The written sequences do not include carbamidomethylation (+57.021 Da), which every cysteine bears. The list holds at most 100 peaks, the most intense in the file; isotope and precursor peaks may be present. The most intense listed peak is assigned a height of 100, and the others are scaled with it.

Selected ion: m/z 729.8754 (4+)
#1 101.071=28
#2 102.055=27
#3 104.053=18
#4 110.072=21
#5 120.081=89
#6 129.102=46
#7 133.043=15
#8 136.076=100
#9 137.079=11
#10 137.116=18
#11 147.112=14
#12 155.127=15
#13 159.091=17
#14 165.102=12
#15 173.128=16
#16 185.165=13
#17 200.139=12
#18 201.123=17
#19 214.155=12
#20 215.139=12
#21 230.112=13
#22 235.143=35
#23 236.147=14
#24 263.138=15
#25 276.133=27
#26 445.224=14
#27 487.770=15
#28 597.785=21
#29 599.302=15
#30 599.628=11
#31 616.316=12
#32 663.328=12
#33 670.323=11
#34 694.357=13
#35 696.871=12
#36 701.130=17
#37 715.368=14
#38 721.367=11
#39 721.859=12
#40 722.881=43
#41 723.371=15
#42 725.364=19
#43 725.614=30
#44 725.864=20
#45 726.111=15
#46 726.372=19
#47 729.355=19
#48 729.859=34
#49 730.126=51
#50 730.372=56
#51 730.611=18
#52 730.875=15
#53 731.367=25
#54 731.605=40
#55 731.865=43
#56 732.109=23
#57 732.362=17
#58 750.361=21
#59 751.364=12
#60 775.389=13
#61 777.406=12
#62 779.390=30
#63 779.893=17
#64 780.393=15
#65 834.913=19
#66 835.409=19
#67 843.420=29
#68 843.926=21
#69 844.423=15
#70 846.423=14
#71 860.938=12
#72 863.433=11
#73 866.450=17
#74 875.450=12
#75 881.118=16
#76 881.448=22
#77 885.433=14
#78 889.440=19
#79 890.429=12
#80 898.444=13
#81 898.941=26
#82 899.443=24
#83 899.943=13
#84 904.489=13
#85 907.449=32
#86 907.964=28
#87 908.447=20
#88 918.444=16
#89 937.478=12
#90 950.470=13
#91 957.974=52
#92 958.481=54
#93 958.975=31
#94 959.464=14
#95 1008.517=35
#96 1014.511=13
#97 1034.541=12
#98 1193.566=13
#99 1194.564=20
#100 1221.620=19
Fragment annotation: y1+ = 147.112 | y7+ = 866.450 | y9+ = 1008.517 | y13++ = 779.390 | y14++ = 843.420 | y15++ = 907.449 | y16++ = 957.974 | y17++ = 1014.511 | b2+ = 276.133 | b6+ = 775.389 | b7+ = 889.440 | b7++ = 445.224 | b10++ = 616.316 | b22+++ = 881.118 | y1-H2O+ = 129.102 | y6-H2O+ = 777.406 | y14-NH3++ = 834.913 | y15-H2O++ = 898.444 | y15-NH3++ = 898.941 | precursor-H2O++++ = 725.364 | precursor-NH3++++ = 725.614 | imm Q = 101.071 | imm E = 102.055 | imm F = 120.081 | imm Y = 136.076 | imm Y 13C = 137.079 | precursor-NH3++++ 13C = 725.864 | precursor-NH3++++ 13C2 = 726.111 | y13++ 13C = 779.893 | y13++ 13C2 = 780.393 | y14-NH3++ 13C = 835.409 | y14++ 13C = 843.926 | y14++ 13C2 = 844.423 | b22+++ 13C = 881.448 | y15-NH3++ 13C = 899.443 | y15-NH3++ 13C2 = 899.943 | y16++ 13C = 958.481 | y16++ 13C2 = 958.975
ID: FQKEIENLTQQYEEKAAAYDKLEK
P(correct): 99%
Modifications: none | Monoisotopic mass: 2915.4553 Da | Mass error: +5.9 ppm | Share of listed intensity explained: 47% | Backbone bonds with an ion: 11 of 23 | Protein's organism: Homo sapiens | Observed mass: 2915.472 Da

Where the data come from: Organism of origin: Homo sapiens. Experimental condition: material: prostate tissue (FFPE radical prostatectomy); extract: whole cell protein extract, SAX fractionated; method: Super-SILAC spike-in reference, Q Exactive. Digestion enzyme: trypsin. Which fragmentation method? HCD.